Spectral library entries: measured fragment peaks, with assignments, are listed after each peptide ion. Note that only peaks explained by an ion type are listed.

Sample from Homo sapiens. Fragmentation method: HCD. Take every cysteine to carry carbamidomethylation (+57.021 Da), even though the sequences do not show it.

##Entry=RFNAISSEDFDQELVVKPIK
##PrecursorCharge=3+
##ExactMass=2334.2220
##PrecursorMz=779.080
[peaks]
120.081;24 (immonium F)
129.103;27 (y1-H2O)
130.086;11 (y1-NH3)
147.113;25 (y1)
183.150;5 (internal PI-CO)
211.145;5 (internal PI)
228.171;10 (internal VK)
230.115;3 (internal QE-CO)
235.108;9 (internal DF-CO)
244.093;5 (internal DQ)
258.110;5 (internal QE)
260.199;3 (y2)
263.103;3 (internal DF)
332.110;4 (internal SED)
339.240;11 (y3-H2O)
357.250;100 (y3)
373.135;3 (internal DQE)
391.164;4 (internal FDQ)
418.225;3 (b3)
419.146;4 (internal SSED)
467.337;11 (y4-H2O)
485.347;45 (y4)
489.259;14 (b4)
527.341;5 (y9++)
584.415;36 (y5)
602.343;64 (b5)
683.484;46 (y6)
689.376;19 (b6)
770.350;12 (b13++)
773.409;3 (p-NH3+++)
776.409;10 (b7)
796.568;36 (y7)
905.461;16 (b8)
925.616;18 (y8)
1020.475;35 (b9)
1036.646;4 (y9-NH3)
1053.675;10 (y9)
1167.540;11 (b10)
1282.576;15 (b11)
1410.650;4 (b12)
1539.690;5 (b13)
$$$$
Confidence: 0.99

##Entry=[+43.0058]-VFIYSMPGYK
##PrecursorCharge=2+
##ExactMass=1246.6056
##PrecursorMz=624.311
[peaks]
120.081;35 (immonium F)
129.103;8 (y1-H2O)
130.087;5 (y1-NH3)
136.076;13 (immonium Y)
143.082;40 (b1)
147.113;9 (y1)
155.082;7 (internal PG)
233.165;13 (internal FI-CO)
249.160;5 (internal IY-CO)
251.104;4 (internal YS)
261.160;7 (internal FI)
277.155;2 (internal IY)
290.150;43 (b2)
310.176;11 (y2)
318.145;12 (internal PGY)
346.178;3 (internal IYS-H2O)
364.187;5 (internal IYS)
367.198;11 (y3)
403.234;7 (b3)
446.242;4 (y4-H2O)
464.251;100 (y4)
595.291;7 (y5)
682.324;17 (y6)
827.382;2 (y7-H2O)
845.388;30 (y7)
958.471;8 (y8)
1105.542;5 (y9)
$$$$
Confidence: 0.99

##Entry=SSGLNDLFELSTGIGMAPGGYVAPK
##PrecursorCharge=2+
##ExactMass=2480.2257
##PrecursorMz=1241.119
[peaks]
129.102;6 (y1-H2O)
147.112;9 (y1)
214.082;7 (b3-H2O)
226.155;9 (y2-H2O)
230.076;7 (internal ND)
232.092;6 (b3)
244.165;29 (y2)
315.202;23 (y3)
343.159;13 (internal LND)
372.188;5 (internal SGLN)
373.190;9 (internal IGMA)
375.165;18 (internal PGGY)
390.202;8 (internal LFE)
400.182;11 (internal GLND)
414.270;7 (y4)
442.192;7 (b5-NH3)
474.233;18 (internal PGGYV)
545.270;47 (internal PGGYVA)
556.235;14 (b6-H2O)
557.217;10 (b6-NH3)
574.247;18 (b6)
577.334;7 (y5)
659.338;6 (a7)
669.314;13 (b7-H2O)
670.306;7 (b7-NH3)
687.331;12 (b7)
788.428;100 (y8)
834.402;7 (b8)
859.463;25 (y9)
990.513;7 (y10)
1047.526;40 (y11)
1197.594;17 (y24++)
1217.629;15 (y13)
1318.677;15 (y14)
1405.709;24 (y15)
1518.792;13 (y16)
1647.831;11 (y17)
1794.911;12 (y18)
$$$$
Confidence: 0.99

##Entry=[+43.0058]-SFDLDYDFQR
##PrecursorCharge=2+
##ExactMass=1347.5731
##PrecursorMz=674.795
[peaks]
120.081;71 (immonium F)
131.045;20 (b1)
136.076;9 (immonium Y)
175.119;31 (y1)
201.124;15 (internal DL-CO)
229.118;8 (internal DL)
235.108;36 (internal FD-CO)
251.103;8 (internal DY-CO)
260.103;21 (b2-H2O)
263.103;34 (internal FD)
276.135;5 (internal FQ)
279.098;5 (internal DY)
286.151;12 (y2-NH3)
303.177;10 (y2)
344.146;7 (internal DLD)
375.131;4 (b3-H2O)
393.141;20 (b3)
394.124;11 (internal DYD)
433.221;8 (y3-NH3)
450.246;62 (y3)
491.215;7 (internal FDLD)
548.250;8 (y4-NH3)
565.273;20 (y4)
711.316;8 (y5-NH3)
728.337;86 (y5)
825.361;7 (y6-H2O)
826.342;5 (y6-NH3)
843.363;100 (y6)
956.448;48 (y7)
1071.475;53 (y8)
$$$$
Confidence: 0.99

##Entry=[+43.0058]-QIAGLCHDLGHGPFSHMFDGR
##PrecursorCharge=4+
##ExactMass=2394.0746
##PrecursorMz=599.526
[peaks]
120.081;10 (immonium F)
129.066;13 (internal AG)
133.043;16 (immonium C(cam))
144.077;40 (a1)
172.072;100 (b1)
175.119;10 (y1)
232.140;83 (y2)
242.150;16 (internal IAG)
268.129;20 (b2-NH3)
285.156;19 (b2)
298.097;10 (internal CH)
381.671;11 (y6++)
396.187;8 (b4-NH3)
413.123;16 (internal CHD)
494.235;32 (y4)
547.247;12 (y9++)
570.593;9 (y15+++)
570.924;11 (y15+++ isotope)
575.758;23 (y10++)
623.933;17 (y16+++)
625.276;43 (y5)
644.287;11 (y11++)
672.801;8 (y12++)
673.301;10 (y12++ isotope)
680.637;21 (y18+++)
704.317;24 (y19+++)
729.345;7 (y13++)
729.845;8 (y13++ isotope)
762.334;23 (y6)
786.852;21 (y14++)
849.367;30 (y7)
855.383;28 (y15++)
935.397;14 (y16++)
996.439;14 (y8)
1093.488;22 (y9)
1150.507;28 (y10)
$$$$
Confidence: 0.99

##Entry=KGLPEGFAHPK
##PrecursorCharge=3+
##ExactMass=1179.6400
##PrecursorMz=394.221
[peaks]
120.081;36 (immonium F)
129.102;40 (y1-H2O)
130.086;14 (y1-NH3)
147.113;25 (y1)
169.097;9 (b2-NH3)
181.109;10 (internal AH-CO)
199.108;9 (internal PE-CO)
209.104;25 (internal AH)
226.155;17 (y2-H2O)
227.103;16 (internal PE)
235.119;12 (internal HP)
244.166;100 (y2)
268.166;5 (internal GLP)
271.213;5 (a3)
281.197;16 (b3-H2O)
282.182;21 (b3-NH3)
284.124;9 (internal PEG)
299.208;68 (b3)
300.169;8 (y5++)
356.172;21 (internal FAH)
363.214;8 (y3-H2O)
368.266;13 (a4)
378.251;8 (b4-H2O)
379.234;7 (b4-NH3)
381.225;23 (y3)
396.261;56 (b4)
413.194;32 (internal GFAH)
441.726;9 (y8++)
452.262;35 (y4)
525.303;9 (b5)
554.332;5 (a6)
582.325;19 (b6)
599.330;12 (y5)
639.290;6 (internal PEGFAH)
656.352;39 (y6)
767.384;13 (y7-H2O)
785.396;11 (y7)
882.454;5 (y8)
$$$$
Confidence: 0.99